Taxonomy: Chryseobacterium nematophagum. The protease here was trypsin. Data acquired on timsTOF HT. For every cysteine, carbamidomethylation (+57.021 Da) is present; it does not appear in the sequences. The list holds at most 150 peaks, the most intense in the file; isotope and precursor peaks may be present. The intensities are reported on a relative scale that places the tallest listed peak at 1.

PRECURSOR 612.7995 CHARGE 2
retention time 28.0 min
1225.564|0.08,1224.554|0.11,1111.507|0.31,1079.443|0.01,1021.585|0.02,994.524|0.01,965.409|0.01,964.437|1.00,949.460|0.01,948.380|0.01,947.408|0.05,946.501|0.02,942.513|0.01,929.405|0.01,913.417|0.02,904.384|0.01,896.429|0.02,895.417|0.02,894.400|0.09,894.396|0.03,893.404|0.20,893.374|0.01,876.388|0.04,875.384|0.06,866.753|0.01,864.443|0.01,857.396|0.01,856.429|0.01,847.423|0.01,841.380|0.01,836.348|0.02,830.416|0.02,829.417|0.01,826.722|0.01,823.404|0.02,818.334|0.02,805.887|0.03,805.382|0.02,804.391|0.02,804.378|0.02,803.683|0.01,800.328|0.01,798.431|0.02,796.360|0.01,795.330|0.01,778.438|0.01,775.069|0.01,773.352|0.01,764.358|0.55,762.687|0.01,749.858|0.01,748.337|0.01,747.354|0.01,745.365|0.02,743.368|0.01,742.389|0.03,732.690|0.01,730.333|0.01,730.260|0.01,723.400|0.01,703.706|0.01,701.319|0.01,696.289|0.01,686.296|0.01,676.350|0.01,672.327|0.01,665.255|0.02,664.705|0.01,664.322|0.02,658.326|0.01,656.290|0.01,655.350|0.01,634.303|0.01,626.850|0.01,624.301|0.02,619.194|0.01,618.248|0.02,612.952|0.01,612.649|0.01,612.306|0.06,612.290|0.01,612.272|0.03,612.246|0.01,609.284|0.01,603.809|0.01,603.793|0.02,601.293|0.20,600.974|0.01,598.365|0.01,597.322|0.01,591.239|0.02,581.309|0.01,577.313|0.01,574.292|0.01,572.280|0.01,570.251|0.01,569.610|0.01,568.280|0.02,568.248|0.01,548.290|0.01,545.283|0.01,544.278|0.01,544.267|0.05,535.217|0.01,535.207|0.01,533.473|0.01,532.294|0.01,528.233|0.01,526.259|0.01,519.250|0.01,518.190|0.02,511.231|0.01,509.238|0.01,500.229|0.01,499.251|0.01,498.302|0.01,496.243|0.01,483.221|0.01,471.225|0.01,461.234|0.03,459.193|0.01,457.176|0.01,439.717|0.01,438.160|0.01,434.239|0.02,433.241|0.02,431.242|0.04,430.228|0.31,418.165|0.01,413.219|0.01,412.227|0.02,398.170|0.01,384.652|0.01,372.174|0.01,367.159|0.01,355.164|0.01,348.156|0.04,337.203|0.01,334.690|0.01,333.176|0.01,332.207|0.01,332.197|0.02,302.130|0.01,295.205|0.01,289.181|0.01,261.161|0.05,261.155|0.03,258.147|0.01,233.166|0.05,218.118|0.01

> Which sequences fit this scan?
IFAEYGNPGEK
Confidence: firm
Competing matches: none found

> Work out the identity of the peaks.
| m/z | ion |
|---|---|
| 333.18 | y3 |
| 430.23 | y4 |
| 544.28 | y5 |
| 601.29 | y6 |
| 764.36 | y7 |
| 893.40 | y8 |
| 964.44 | y9 |
| 1111.51 | y10 |
| 261.16 | b2 |
| 332.20 | b3 |
| 461.23 | b4 |
| 624.30 | b5 |
| 949.46 | b9 |
| 258.15 | y2-H2O |
| 412.23 | y4-H2O |
| 526.26 | y5-H2O |
| 947.41 | y9-NH3 |
| 875.38 | b8-NH3 |
| 233.17 | a2 |
| 603.79 | precursor-H2O^2 |
| 348.16 | FAE internal |
| 398.17 | NPGE internal |
| 545.28 | y5 iso1 |
| 876.39 | b8-NH3 iso1 |
| 894.40 | y8 iso1 |